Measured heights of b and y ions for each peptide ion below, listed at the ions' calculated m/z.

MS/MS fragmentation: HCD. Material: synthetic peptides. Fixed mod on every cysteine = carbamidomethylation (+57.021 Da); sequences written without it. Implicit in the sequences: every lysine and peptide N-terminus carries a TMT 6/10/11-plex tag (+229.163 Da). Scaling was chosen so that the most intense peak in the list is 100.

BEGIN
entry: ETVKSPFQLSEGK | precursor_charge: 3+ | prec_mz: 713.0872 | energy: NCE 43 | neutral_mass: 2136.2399
# Ion m/z	abundance [%]	Ion
359.213	83	b(1)+
376.276	35	y(1)+
433.297	100	y(2)+
458.797	41	b(4)++
460.260	78	b(2)+
502.313	42	b(5)++
550.839	6	b(6)++
559.329	49	b(3)+
562.340	35	y(3)+
624.374	25	b(7)++
649.372	70	y(4)+
688.403	26	b(8)++
762.456	46	y(5)+
890.514	12	y(6)+
916.587	14	b(4)+
1003.619	7	b(5)+
1134.636	9	y(8)+
END

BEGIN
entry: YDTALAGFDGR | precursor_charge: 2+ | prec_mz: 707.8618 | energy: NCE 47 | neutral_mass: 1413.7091
# Ion m/z	abundance [%]	Ion
175.119	20	y(1)+
232.140	100	y(2)+
276.132	2	y(5)++
347.167	4	y(3)+
393.234	9	b(1)+
494.236	1	y(4)+
508.260	29	b(2)+
551.257	2	y(5)+
609.308	17	b(3)+
622.294	2	y(6)+
680.345	20	b(4)+
735.378	1	y(7)+
793.429	7	b(5)+
806.416	1	y(8)+
864.466	2	b(6)+
907.463	4	y(9)+
921.488	1	b(7)+
END

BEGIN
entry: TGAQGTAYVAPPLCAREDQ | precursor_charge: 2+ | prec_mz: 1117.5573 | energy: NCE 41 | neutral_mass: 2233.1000
# Ion m/z	abundance [%]	Ion
262.103	10	y(2)+
331.218	56	b(1)+
388.239	71	b(2)+
459.276	88	b(3)+
547.247	11	y(4)+
587.335	65	b(4)+
618.284	19	y(5)+
644.357	52	b(5)+
745.404	64	b(6)+
778.315	12	y(6)+
816.441	100	b(7)+
979.505	85	b(8)+
988.452	19	y(8)+
1044.523	8	b(18)++
1078.573	37	b(9)+
1085.504	58	y(9)+
1149.610	24	b(10)+
1156.542	23	y(10)+
1255.610	6	y(11)+
1418.673	8	y(12)+
END

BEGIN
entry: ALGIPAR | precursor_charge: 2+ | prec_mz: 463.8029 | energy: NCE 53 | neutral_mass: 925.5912
# Ion m/z	abundance [%]	Ion
175.119	80	y(1)+
246.156	4	y(2)+
301.207	70	b(1)+
343.209	21	y(3)+
414.291	51	b(2)+
456.293	1	y(4)+
471.313	100	b(3)+
513.314	4	y(5)+
584.397	7	b(4)+
626.398	2	y(6)+
END

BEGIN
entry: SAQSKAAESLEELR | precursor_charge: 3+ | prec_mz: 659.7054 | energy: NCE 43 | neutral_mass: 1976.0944
# Ion m/z	abundance [%]	Ion
175.119	91	y(1)+
288.203	100	y(2)+
317.202	31	b(1)+
388.239	23	b(2)+
417.246	24	y(3)+
480.798	23	b(5)++
516.316	43	b(6)++
546.288	6	y(4)+
551.835	19	b(7)++
603.330	10	b(4)+
616.356	44	b(8)++
659.372	15	y(5)+
659.872	44	b(9)++
687.893	2	y(10)++
716.414	16	b(10)++
731.409	6	y(11)++
746.404	19	y(6)+
780.935	17	b(11)++
795.438	2	y(12)++
830.957	4	y(13)++
845.457	8	b(12)++
901.999	6	b(13)++
946.484	10	y(8)+
1017.521	12	y(9)+
1461.811	1	y(11)+
END